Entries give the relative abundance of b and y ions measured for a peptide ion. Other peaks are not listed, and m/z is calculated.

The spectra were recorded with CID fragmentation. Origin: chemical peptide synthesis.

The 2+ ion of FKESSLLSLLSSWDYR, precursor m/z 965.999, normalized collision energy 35
276.1707	2	b2
338.1823	44	y2
405.2133	7	b3
453.2092	9	y3
492.2453	4	b4
503.2844	1	b9++
520.2640	1	y8++
579.2773	4	b5
603.3425	1	b11++
620.3220	1	y10++
639.2885	17	y4
692.3614	19	b6
720.3801	1	y12++
726.3206	39	y5
763.8961	2	y13++
797.4116	1	b14++
805.4454	47	b7
813.3526	99	y6
828.4174	2	y14++
878.9432	3	b15++
892.4649	37	y15++
892.4775	37	b8
926.4366	79	y7
1005.5615	40	b9
1039.5208	40	y8
1118.6456	62	b10
1126.5527	100	y9
1205.6776	24	b11
1239.6368	53	y10
1292.7096	11	b12
1352.7208	17	y11
1439.7529	10	y12
1478.7889	8	b13
1526.7849	16	y13
1593.8159	56	b14
1655.8275	16	y14
1756.8793	4	b15

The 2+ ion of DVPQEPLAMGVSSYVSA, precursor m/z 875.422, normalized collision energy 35
312.1554	3	b3
439.2187	7	y4
440.2140	11	b4
526.2507	7	y5
569.2566	43	b5
613.2828	20	y6
666.3093	7	b6
712.3512	19	y7
769.3727	91	y8
779.3934	38	b7
850.4305	60	b8
900.4131	28	y9
971.4503	24	y10
981.4710	100	b9
1038.4924	21	b10
1084.5343	2	y11
1137.5609	60	b11
1181.5870	88	y12
1224.5929	25	b12
1310.6296	3	y13
1311.6249	13	b13
1474.6882	26	b14
1535.7410	4	y15
1573.7567	19	b15

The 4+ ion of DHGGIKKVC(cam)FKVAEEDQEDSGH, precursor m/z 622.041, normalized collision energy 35
184.0717	1	b4++
203.4432	1	b6+++
208.0822	1	y4++
213.0982	3	y2
246.1415	1	b7+++
253.0931	20	b2
272.6035	1	y5++
279.1643	1	b8+++
300.1302	17	y3
310.1146	3	b3
336.6328	3	y6++
367.1360	1	b4
368.7086	3	b7++
394.1463	2	y7++
415.1572	22	y4
418.2429	4	b8++
424.2290	1	b11+++
457.2518	2	b12+++
458.6676	1	y8++
480.2201	7	b5
480.9308	6	b13+++
497.5513	1	y13+++
498.2582	3	b9++
523.1889	1	y9++
523.9451	6	b14+++
544.1998	27	y5
566.9592	24	b15+++
571.7924	4	b10++
583.9177	10	y15+++
605.3016	32	b16+++
608.2416	7	y11++
608.3151	7	b6
626.6160	2	y16+++
647.9877	15	b17+++
669.3143	3	y17+++
672.2584	10	y6
672.2891	10	y12++
685.3741	15	b12++
720.8926	8	b13++
726.0162	10	y19+++
729.3443	26	b19+++
736.4100	6	b7
745.0233	100	y20+++
758.3549	3	b20+++
777.3621	18	b21+++
785.4139	10	b14++
787.2853	17	y7
825.8387	12	y14++
835.4785	1	b8
849.9352	14	b15++
875.3729	13	y15++
907.4487	13	b16++
916.3279	9	y8
939.4203	5	y16++
971.4780	5	b17++
995.5091	1	b9
1003.4678	1	y17++
1035.9993	1	b18++
1045.3705	3	y9
1060.0099	1	y18++
1088.5206	1	y19++
1093.5128	1	b19++
1116.4076	3	y10
1137.0288	1	b20++
1142.5775	1	b10
1165.5396	1	b21++
1215.4761	2	y11
1343.5709	1	y12
1490.6394	1	y13

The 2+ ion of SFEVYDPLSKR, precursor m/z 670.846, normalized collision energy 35
235.1077	15	b2
300.6950	2	y5++
303.2139	1	y2
358.2085	1	y6++
364.1503	27	b3
390.2459	4	y3
439.7402	2	y7++
463.2187	16	b4
489.2744	19	y8++
503.3300	1	y4
553.7957	31	y9++
583.7900	2	b10++
600.3828	100	y5
626.2820	6	b5
627.3299	6	y10++
715.4097	28	y6
741.3090	13	b6
838.3618	1	b7
878.4730	64	y7
951.4458	2	b8
977.5414	23	y8
1038.4779	1	b9
1106.5841	11	y9
1166.5729	1	b10